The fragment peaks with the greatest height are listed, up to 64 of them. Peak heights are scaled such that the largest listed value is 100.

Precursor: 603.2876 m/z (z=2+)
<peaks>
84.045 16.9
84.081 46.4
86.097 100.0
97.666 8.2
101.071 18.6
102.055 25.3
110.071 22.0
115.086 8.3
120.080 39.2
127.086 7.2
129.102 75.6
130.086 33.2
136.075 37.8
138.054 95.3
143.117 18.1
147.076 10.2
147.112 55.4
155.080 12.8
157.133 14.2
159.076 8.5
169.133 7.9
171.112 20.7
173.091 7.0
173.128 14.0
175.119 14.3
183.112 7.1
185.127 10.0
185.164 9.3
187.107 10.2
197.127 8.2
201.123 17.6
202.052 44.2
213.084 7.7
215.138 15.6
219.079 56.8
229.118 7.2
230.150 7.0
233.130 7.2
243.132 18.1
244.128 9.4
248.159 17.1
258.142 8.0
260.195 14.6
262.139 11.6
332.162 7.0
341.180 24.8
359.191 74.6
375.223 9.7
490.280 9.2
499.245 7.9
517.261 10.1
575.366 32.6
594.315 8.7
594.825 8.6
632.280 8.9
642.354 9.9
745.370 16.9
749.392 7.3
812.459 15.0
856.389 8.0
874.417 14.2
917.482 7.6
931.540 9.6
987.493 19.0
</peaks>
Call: AM(+15.99)IELDGTPN(+0.98)K (confident)
Modifications: oxidation on M2 and deamidation on N10
Calculated mass: 1204.5646 Da
Precursor error: -3.2 ppm
Matched intensity: 48%
Bond coverage: 8 of 10
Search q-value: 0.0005
Residues the ladder does not order: A1-M2, G7-T8
Fragment matches:
84.045  imm. E-H2O
84.081  imm. K-NH3
86.097  imm. L/I
102.055  imm. E
129.102  y1-H2O
130.086  y1-NH3
147.112  y1
155.080  b2-CH4SO
219.079  b2
244.128  y2-H2O
262.139  y2
332.162  b3
341.180  y3-H2O
359.191  y3
499.245  y5-H2O
517.261  y5
632.280  y6
745.370  y7
874.417  y8
987.493  y9

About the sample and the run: Proteolysis: trypsin. These are HCD spectra acquired on Q Exactive Plus.